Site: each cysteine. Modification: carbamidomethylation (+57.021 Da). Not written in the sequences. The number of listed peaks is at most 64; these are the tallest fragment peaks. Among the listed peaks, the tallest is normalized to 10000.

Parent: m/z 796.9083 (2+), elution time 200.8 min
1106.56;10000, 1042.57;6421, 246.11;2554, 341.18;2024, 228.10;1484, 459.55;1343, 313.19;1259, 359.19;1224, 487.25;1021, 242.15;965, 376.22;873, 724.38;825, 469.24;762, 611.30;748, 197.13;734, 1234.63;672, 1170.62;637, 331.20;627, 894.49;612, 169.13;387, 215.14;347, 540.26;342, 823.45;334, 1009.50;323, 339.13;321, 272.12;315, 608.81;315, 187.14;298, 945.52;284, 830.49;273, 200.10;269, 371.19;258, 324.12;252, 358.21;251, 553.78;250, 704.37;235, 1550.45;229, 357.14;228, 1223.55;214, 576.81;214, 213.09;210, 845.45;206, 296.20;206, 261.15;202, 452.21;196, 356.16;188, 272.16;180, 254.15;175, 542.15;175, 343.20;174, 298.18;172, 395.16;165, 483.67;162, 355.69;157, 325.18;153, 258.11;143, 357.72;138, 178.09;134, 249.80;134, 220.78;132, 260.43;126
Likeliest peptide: SGTLQPDAVLAFM(ox)AR
Posterior probability: 0.99
Modifications: oxidation on M13; Molecular formula: C69H113N19O22S; Monoisotopic mass: 1591.8028 Da; Matched intensity: 78%; From protein: F-box/LRR-repeat protein 18 (FBXL18, Q96ME1); Position in protein: 625-639; Taxon: Homo sapiens; Precursor neutral mass: 1591.802 Da; Residues whose order the peaks leave open: S1-T3, F12-R15
Ion assignments: [(540.26, "y4"), (611.30, "y5"), (724.38, "y6"), (823.45, "y7"), (894.49, "y8"), (1009.50, "y9"), (1106.56, "y10"), (553.78, "y10^2+"), (1234.63, "y11"), (246.11, "b3"), (359.19, "b4"), (487.25, "b5"), (830.49, "y8-CH4SO"), (945.52, "y9-CH4SO"), (1042.57, "y10-CH4SO"), (1170.62, "y11-CH4SO"), (608.81, "y11-H2O^2+"), (228.10, "b3-H2O"), (341.18, "b4-H2O"), (469.24, "b5-H2O"), (331.20, "a4"), (187.14, "TL-CO internal"), (197.13, "TL-H2O internal"), (213.09, "PD internal"), (215.14, "TL internal"), (242.15, "LQ internal"), (254.15, "GTL-H2O internal"), (272.16, "GTL internal")]

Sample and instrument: Sample: Homo sapiens. The study develops improved snoRNA-based (47snoMEN) vectors for gene knock-down and protein replacement in human cells. SILAC proteomics compared the steady-state proteome of a stable U2OS GFP-SMN1 protein replacement line made with the 47snoMEN vector against the parental U2OS line, in three independent experiments with peptide fractionation. The proteins were cleaved with trypsin. Fragmentation: HCD.